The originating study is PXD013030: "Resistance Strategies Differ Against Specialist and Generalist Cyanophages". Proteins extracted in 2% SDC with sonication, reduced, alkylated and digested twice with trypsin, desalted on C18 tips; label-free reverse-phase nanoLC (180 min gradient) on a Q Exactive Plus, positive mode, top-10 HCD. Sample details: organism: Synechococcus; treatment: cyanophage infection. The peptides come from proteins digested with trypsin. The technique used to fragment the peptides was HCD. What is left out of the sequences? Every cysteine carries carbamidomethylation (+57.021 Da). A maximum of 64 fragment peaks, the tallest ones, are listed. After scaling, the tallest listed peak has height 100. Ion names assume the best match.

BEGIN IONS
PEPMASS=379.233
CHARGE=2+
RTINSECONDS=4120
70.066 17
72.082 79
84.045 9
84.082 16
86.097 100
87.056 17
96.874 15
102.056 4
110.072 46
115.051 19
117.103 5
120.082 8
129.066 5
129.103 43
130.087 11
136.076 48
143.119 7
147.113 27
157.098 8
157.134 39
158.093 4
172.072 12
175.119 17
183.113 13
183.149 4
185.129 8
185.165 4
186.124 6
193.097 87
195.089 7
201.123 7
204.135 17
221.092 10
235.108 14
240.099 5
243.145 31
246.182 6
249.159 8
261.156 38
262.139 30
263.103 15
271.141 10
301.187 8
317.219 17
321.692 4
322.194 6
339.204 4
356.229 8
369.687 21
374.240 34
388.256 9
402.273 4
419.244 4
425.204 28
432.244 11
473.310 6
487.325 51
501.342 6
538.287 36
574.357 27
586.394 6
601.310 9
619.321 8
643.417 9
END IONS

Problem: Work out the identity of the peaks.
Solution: y_1 at 147.113, y_2 at 204.135, y_3 at 261.156, y_4 at 374.240, y_5 at 487.325, y_6 at 586.394, y_7 at 643.417, b_2 at 115.051, b_3 at 172.072, b_4 at 271.141, y_1-H2O at 129.103, y_1-NH3 at 130.087, y_2-H2O at 186.124, y_3-H2O at 243.145, y_4-H2O at 356.229, a_2 at 87.056, immonium V at 72.082, immonium K-NH3 at 84.082, immonium L/I at 86.097

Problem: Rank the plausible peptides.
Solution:
  GGGVILGGK 99%

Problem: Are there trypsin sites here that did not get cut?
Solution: Count: 0.